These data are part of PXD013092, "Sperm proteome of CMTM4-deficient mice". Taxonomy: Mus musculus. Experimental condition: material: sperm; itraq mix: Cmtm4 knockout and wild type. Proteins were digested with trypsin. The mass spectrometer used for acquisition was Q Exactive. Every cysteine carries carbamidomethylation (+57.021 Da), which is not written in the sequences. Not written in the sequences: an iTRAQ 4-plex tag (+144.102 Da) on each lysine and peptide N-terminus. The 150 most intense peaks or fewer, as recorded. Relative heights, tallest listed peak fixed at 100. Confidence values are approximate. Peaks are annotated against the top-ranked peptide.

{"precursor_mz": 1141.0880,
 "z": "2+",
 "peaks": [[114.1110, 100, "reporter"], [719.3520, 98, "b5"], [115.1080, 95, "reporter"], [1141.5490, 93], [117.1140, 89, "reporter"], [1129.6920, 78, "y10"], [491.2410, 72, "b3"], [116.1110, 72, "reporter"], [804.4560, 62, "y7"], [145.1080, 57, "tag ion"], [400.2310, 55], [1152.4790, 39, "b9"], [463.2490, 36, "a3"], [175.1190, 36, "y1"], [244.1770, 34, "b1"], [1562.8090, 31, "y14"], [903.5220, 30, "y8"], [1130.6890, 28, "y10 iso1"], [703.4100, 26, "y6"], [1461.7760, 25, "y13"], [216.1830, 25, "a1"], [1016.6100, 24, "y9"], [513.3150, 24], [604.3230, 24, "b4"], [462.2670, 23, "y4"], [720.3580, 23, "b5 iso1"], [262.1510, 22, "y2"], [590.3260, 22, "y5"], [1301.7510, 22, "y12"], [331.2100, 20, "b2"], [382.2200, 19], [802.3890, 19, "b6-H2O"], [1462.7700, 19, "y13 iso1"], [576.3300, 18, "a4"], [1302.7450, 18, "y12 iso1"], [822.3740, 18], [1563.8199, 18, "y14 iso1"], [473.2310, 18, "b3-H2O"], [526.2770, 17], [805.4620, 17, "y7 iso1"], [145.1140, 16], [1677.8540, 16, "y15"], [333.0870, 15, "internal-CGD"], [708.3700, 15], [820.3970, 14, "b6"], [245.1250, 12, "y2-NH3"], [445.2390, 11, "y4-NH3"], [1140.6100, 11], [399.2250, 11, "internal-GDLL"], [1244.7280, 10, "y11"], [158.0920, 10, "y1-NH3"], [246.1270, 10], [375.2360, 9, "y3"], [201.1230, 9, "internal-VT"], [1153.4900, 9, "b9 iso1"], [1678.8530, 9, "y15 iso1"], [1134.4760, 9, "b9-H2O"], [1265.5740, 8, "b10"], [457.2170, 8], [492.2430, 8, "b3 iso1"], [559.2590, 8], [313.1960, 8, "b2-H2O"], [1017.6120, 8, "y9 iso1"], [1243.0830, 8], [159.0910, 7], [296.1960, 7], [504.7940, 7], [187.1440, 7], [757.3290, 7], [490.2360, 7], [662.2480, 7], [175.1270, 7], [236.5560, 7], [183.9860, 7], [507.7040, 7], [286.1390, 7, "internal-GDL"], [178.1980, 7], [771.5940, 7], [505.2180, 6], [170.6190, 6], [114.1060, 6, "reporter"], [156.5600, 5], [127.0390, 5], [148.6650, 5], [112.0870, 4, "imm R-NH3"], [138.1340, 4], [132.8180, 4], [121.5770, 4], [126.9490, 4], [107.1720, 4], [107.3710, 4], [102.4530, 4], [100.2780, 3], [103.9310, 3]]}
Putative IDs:
  VSCLDTCGDLLVTLQSLSR, firm, 99%
Mods: only the fixed ones
Formula: C92[13C]3H165N26[15N]O33S2
Monoisotopic mass: 2280.1576 Da
Error: +1.7 ppm
Matched intensity: 77%
Bonds covered: 18 of 18
Precursor neutral mass: 2280.161 Da